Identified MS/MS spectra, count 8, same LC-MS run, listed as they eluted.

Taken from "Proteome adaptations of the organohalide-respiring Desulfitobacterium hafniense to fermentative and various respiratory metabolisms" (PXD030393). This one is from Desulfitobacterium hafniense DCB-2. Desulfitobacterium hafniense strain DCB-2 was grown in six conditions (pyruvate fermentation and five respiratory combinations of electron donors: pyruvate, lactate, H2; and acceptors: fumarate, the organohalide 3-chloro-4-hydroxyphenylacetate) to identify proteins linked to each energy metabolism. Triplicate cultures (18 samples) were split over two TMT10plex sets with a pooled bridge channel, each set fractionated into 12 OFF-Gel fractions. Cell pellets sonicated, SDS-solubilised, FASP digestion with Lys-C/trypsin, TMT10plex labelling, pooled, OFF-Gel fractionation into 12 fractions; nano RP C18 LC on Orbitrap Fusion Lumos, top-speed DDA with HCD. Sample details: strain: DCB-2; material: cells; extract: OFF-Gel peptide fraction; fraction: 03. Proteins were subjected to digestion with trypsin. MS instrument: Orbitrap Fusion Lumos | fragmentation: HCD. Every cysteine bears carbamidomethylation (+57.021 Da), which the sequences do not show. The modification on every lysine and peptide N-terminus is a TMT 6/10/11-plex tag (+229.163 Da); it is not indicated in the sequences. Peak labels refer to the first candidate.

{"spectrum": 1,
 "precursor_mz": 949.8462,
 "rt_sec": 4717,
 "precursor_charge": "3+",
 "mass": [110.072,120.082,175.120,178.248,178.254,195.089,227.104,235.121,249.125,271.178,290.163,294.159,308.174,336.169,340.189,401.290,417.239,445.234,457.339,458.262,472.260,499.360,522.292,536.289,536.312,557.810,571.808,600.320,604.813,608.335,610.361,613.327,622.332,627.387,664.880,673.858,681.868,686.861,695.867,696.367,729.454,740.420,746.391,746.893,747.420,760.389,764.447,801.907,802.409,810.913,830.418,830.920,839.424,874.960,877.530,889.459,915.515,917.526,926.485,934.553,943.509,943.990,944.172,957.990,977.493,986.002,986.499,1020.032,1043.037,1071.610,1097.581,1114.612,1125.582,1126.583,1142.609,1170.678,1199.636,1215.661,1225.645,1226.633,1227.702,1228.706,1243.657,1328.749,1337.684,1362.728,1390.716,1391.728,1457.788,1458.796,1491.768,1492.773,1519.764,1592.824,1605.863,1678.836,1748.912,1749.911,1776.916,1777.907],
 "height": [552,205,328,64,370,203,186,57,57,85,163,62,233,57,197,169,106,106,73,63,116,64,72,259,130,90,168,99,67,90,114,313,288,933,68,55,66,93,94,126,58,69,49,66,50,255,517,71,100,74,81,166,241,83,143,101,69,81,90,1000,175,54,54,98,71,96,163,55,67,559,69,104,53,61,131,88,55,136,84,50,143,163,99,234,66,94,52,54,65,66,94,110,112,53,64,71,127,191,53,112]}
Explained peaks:
934.553  y(8)
627.387  y(5)
1071.610  y(9)
110.072  Imm-H
764.447  y(6)
175.120  y(1)
613.327  b(9)-H2O 2+
622.332  b(9) 2+
536.289  b(7) 2+
760.389  b(11) 2+
839.424  b(13) 2+
1328.749  y(12)
308.174  int. HGL
120.082  Imm-F
195.089  int. HG
340.189  int. PEI
1749.911  a(14) iso1
227.104  int. PE
943.509  b(6)
401.290  y(3)
571.808  b(8) 2+
986.499  b(16) 2+ iso1
1228.706  y(11) iso1
1227.702  y(11)
877.530  y(7)
1215.661  a(9)
1142.609  b(8)
536.312  y(9) 2+
1748.912  a(14)
696.367  b(10) 2+ iso1
472.260  b(6) 2+
610.361  y(5)-NH3
1519.764  b(11)
1777.907  b(14) iso1
1492.773  a(11) iso1
445.234  int. HGLH
1114.612  a(8)
802.409  b(12)-H2O 2+ iso1
1243.657  b(9)
986.002  b(16) 2+
695.867  b(10) 2+
1491.768  a(11)
1362.728  a(10)
686.861  b(10)-H2O 2+
926.485  b(6)-NH3
1170.678  y(10)
271.178  y(2)-NH3
1225.645  b(9)-H2O
917.526  y(8)-NH3
830.418  b(13)-H2O 2+
810.913  b(12) 2+
801.907  b(12)-H2O 2+
977.493  b(16)-NH3 2+
915.515  a(6)
740.420  b(4)-NH3
664.880  y(12) 2+
1458.796  y(13) iso1
1457.788  y(13)
499.360  b(2)
294.159  int. GVH
1126.583  b(8)-NH3 iso1
249.125  int. TF
235.121  int. HP
1391.728  b(10) iso1
944.172  precursor-NH3 3+
1776.916  b(14)
1125.582  b(8)-NH3
1390.716  b(10)
1226.633  b(9)-NH3
747.420  y(6)-NH3
Proposed peptide: IREEGEQATFETGVHGLHPEIIR
How sure: almost certain, 99%
Bonds covered: 16 of 22
Neutral mass: 2846.517 Da

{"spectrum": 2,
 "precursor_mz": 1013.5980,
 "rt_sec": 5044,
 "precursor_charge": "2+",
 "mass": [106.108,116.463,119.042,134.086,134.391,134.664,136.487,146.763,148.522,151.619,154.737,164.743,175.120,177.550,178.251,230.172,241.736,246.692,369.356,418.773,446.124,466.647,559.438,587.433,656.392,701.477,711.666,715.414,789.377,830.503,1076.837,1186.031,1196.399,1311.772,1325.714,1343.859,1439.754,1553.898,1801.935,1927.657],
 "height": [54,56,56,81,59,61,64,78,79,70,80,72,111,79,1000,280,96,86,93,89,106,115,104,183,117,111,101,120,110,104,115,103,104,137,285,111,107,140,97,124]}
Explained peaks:
1325.714  y(12)
230.172  cleaved tag
587.433  b(1)
1553.898  b(10)
1311.772  b(8)
715.414  y(6)
656.392  b(8) 2+
701.477  b(2)
175.120  y(1)
1439.754  y(13)
559.438  a(1)
Proposed peptide: KNPEIAAEIEQGIR
How sure: highly likely, 90%
Bonds covered: 5 of 13
Neutral mass: 2025.181 Da

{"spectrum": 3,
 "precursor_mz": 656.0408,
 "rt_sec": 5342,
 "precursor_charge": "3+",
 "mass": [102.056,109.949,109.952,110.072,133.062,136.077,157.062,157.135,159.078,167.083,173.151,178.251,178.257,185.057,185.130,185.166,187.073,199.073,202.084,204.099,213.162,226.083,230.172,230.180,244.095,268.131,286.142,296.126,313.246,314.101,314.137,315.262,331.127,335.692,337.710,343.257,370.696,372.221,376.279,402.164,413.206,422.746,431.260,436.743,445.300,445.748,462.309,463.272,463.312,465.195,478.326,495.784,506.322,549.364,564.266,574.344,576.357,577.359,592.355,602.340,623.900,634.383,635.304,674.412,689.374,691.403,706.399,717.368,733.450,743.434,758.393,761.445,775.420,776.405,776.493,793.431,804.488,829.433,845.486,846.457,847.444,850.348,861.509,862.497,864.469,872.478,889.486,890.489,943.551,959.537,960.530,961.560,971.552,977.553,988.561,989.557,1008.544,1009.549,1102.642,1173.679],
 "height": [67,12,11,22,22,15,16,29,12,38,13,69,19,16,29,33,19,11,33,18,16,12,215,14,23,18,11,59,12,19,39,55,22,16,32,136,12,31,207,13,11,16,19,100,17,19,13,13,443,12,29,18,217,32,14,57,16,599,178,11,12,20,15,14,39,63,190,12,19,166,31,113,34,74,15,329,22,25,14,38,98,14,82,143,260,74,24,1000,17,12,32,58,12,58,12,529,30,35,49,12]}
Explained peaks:
890.489  b(6)
577.359  b(3)
989.557  b(7)
463.312  y(2)
793.431  y(5)
864.469  y(6)
506.322  b(2)
230.172  cleaved tag
376.279  y(1)
706.399  y(4)
592.355  y(3)
743.434  b(5)-H2O
862.497  a(6)
343.257  b(1)
761.445  b(5)
847.444  y(6)-NH3
776.405  y(5)-NH3
872.478  b(6)-H2O
102.056  Imm-E
296.126  int. PSE-H2O
961.560  a(7)
977.553  y(7)
574.344  y(3)-H2O
315.262  a(1)
1102.642  b(8)
314.137  int. PSE
689.374  y(4)-NH3
846.457  y(6)-H2O
775.420  y(5)-H2O
202.084  int. SN
185.166  int. VI-CO
549.364  a(3)
960.530  y(7)-NH3
185.130  int. IA
478.326  a(2)
157.135  int. IA-CO
244.095  int. NE
331.127  int. SNE
733.450  a(5)
445.300  y(2)-H2O
213.162  int. VI
136.077  Imm-Y
674.412  b(4)
402.164  int. ASNE
971.552  b(7)-H2O
959.537  y(7)-H2O
1173.679  b(9)
226.083  int. NE-H2O
159.078  int. AS
413.206  int. PSEV
Proposed peptide: LYAPSEVIASNESK
How sure: almost certain, 99%
Bonds covered: 13 of 13
Neutral mass: 1965.101 Da

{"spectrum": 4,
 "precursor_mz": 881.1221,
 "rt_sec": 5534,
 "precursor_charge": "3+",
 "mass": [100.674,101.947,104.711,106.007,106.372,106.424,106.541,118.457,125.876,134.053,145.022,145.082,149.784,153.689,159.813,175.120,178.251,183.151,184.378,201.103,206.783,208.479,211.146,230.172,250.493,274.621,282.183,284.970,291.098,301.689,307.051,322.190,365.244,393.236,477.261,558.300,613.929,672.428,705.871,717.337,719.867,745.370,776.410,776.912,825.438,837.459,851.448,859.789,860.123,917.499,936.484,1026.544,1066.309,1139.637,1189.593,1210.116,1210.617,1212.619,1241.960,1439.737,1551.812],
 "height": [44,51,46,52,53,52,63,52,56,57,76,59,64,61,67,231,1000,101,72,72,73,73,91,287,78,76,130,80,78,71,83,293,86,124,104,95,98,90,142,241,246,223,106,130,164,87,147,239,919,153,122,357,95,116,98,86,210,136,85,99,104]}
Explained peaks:
1026.544  y(10)-CH4SO
322.190  y(2)
230.172  cleaved tag
719.867  b(11) 2+
859.789  precursor-CH4SO 3+
175.120  y(1)
745.370  y(7)-CH4SO
776.912  b(12) 2+ iso1
393.236  b(1)
936.484  b(6)-NH3
1139.637  y(11)-CH4SO
776.410  b(12) 2+
1551.812  b(12)
477.261  b(6) 2+
365.244  a(1)
Proposed peptide: YFAGERPATSELPLAPM[+15.9949]GGEFR
How sure: highly likely, 90%
Bonds covered: 6 of 21
Neutral mass: 2640.344 Da

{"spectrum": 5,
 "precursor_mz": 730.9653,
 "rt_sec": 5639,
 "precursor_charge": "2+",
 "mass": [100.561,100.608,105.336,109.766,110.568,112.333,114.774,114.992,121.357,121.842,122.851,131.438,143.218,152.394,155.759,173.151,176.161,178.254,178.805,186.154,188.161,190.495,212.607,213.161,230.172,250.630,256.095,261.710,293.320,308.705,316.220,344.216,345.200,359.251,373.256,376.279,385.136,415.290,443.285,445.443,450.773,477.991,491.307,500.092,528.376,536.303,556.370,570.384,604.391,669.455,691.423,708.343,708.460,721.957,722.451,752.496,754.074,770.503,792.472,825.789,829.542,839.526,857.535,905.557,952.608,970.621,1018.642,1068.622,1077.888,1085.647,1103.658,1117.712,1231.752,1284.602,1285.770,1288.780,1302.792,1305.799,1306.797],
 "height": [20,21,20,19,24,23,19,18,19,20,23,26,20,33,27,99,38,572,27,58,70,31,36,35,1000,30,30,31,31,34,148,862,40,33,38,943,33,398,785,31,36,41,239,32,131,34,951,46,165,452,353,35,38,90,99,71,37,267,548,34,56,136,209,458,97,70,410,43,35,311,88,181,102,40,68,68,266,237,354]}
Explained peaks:
230.172  cleaved tag
556.370  b(3)
376.279  y(1)
344.216  b(1)
443.285  b(2)
792.472  y(5)
905.557  y(6)
669.455  b(4)
1018.642  y(7)
415.290  a(2)
691.423  y(4)
1085.647  b(8)
770.503  b(5)
491.307  y(2)
857.535  b(6)
1117.712  y(8)
604.391  y(3)
316.220  a(1)
839.526  b(6)-H2O
528.376  a(3)
722.451  precursor-NH3 2+
952.608  b(7)-H2O
721.957  precursor-H2O 2+
752.496  b(5)-H2O
970.621  b(7)
829.542  a(6)
1068.622  b(8)-NH3
213.161  int. VL
359.251  y(1)-NH3
Proposed peptide: NVLLTSIDK
How sure: almost certain, 99%
Bonds covered: 8 of 8
Neutral mass: 1459.916 Da

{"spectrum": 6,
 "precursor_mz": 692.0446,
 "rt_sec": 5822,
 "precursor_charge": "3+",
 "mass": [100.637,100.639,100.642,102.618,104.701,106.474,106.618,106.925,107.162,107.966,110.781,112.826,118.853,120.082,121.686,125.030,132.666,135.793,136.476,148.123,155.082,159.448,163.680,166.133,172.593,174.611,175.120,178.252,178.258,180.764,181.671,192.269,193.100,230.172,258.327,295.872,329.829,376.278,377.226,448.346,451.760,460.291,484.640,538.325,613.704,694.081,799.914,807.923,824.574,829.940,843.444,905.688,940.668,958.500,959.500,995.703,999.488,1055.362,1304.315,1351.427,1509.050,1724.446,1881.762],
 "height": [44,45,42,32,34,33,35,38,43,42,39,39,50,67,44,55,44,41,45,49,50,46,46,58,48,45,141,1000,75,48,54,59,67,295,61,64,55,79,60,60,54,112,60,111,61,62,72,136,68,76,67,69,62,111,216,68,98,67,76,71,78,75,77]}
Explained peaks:
230.172  cleaved tag
175.120  y(1)
807.923  b(9) 2+
460.291  y(4)
538.325  y(7) 2+
999.488  b(6)
829.940  y(12) 2+
843.444  b(10) 2+
120.082  Imm-F
Proposed peptide: WFSSFDKEEALTR
How sure: highly likely, 90%
Bonds covered: 5 of 12
Neutral mass: 2073.112 Da

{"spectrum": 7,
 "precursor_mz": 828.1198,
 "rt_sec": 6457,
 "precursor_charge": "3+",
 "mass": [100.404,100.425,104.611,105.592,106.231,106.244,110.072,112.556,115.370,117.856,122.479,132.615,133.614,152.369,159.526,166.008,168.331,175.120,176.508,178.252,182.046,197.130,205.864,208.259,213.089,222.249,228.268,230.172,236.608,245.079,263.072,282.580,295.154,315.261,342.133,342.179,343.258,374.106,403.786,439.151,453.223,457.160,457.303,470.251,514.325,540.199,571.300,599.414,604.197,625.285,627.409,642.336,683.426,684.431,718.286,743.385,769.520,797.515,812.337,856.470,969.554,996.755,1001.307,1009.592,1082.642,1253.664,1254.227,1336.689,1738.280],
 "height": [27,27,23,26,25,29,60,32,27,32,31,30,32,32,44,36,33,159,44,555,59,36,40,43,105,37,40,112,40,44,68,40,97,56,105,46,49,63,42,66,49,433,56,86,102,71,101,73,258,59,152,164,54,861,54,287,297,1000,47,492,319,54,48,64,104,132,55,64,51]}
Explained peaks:
797.515  b(6)
684.431  b(5)
856.470  y(8)
457.160  int. PDED
969.554  y(9)
769.520  a(6)
743.385  y(7)
604.197  int. PDEDM[+15.9949]
642.336  y(6)
175.120  y(1)
627.409  b(4)
1253.664  b(10)
230.172  cleaved tag
342.133  int. PDE
213.089  int. PD
1082.642  y(10)
514.325  b(3)
571.300  y(5)
295.154  y(2)-NH3
470.251  y(4)
599.414  a(4)
263.072  int. DM[+15.9949]
1009.592  b(8)
110.072  Imm-H
315.261  a(1)
457.303  b(2)
343.258  b(1)
453.223  y(4)-NH3
342.179  int. NGLG
245.079  int. DE
Proposed peptide: LNGLGIPDEDM[+15.9949]LILTATGTHR
How sure: almost certain, 99%
Bonds covered: 16 of 20
Neutral mass: 2481.338 Da

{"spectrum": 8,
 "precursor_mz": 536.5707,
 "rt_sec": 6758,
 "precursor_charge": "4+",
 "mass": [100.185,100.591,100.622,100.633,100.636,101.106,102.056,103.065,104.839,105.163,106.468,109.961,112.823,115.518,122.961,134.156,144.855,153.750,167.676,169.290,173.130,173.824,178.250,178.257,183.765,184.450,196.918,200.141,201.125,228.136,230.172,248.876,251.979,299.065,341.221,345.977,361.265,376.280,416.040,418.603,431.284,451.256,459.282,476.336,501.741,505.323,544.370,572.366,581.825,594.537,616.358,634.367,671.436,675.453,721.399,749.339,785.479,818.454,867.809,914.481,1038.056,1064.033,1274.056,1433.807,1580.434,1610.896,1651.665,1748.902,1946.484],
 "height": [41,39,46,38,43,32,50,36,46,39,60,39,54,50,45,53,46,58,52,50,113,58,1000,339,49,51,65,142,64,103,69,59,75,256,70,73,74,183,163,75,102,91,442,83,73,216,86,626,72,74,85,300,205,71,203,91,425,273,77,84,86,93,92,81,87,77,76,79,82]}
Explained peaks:
572.366  b(4)
459.282  b(3)
785.479  b(6)
634.367  y(3)
818.454  y(5)
505.323  y(2)
671.436  b(5)
721.399  y(4)
376.280  y(1)
431.284  a(3)
544.370  a(4)
616.358  y(3)-H2O
914.481  y(6)-H2O
341.221  int. NLL
230.172  cleaved tag
102.056  Imm-E
Proposed peptide: GTALVNLLSINPSEEK
How sure: almost certain, 99%
Bonds covered: 9 of 15
Neutral mass: 2142.254 Da